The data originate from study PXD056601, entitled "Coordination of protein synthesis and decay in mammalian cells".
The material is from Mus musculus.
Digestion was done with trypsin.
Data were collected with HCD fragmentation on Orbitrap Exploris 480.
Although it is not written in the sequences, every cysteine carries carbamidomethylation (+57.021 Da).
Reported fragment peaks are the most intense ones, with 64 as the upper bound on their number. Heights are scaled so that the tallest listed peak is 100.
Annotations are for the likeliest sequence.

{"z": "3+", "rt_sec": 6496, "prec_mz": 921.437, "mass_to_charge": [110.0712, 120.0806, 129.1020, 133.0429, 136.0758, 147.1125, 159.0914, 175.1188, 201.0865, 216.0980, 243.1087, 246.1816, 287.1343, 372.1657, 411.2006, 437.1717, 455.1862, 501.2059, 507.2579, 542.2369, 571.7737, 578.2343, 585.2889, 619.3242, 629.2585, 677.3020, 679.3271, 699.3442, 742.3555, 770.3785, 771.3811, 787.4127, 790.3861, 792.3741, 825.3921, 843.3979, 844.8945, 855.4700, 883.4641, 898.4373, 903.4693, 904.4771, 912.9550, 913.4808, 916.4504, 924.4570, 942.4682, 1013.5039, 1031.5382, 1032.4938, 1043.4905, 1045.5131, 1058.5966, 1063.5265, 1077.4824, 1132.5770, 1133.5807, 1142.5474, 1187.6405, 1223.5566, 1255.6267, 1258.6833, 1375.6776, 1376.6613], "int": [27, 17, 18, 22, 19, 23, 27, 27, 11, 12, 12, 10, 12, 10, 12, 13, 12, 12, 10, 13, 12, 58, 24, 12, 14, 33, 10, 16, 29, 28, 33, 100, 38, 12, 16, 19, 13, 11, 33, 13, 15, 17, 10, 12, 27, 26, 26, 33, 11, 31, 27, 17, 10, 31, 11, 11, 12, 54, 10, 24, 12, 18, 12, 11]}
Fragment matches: Imm-C(cam) = 133.0429, Imm-W = 159.0914, y1 = 175.1188, int. GTG = 216.0980, y9-H2O++ = 507.2579, y5 = 578.2343, y6 = 677.3020, y13-H2O++ = 679.3271, b6 = 699.3442, b7 = 770.3785, y7 = 790.3861, a8 = 855.4700, b8 = 883.4641, y8 = 903.4693, y8 iso1 = 904.4771, y9 = 1031.5382, y19++ = 1032.4938, b9 = 1043.4905, y10 = 1132.5770, y10 iso1 = 1133.5807, y13 = 1375.6776
Best candidate: REEAVNALCWGTGGETQILVGCADR
Confidence: secure
Modified residues: only the fixed ones
Calculated mass: 2761.2912 Da
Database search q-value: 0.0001
Source protein: WD repeat-containing protein 74 (Wdr74, Q8VCG3)
Protein positions: 41-65
Species: Mus musculus
Precursor neutral mass: 2761.289 Da
Likely also present: AYHEQLTVAEITNACFEPANQMVK/3 at m/z 922.11, with y1 = 147.1125, y2 = 246.1816, b3 = 372.1657, b4 = 501.2059, y5 = 619.3242, b6 = 742.3555, y7 = 787.4127, b7 = 843.3979, y8 = 916.4504, b8 = 942.4682, b9 = 1013.5039, y9 = 1063.5265, b10 = 1142.5474, y10 = 1223.5566, b11 = 1255.6267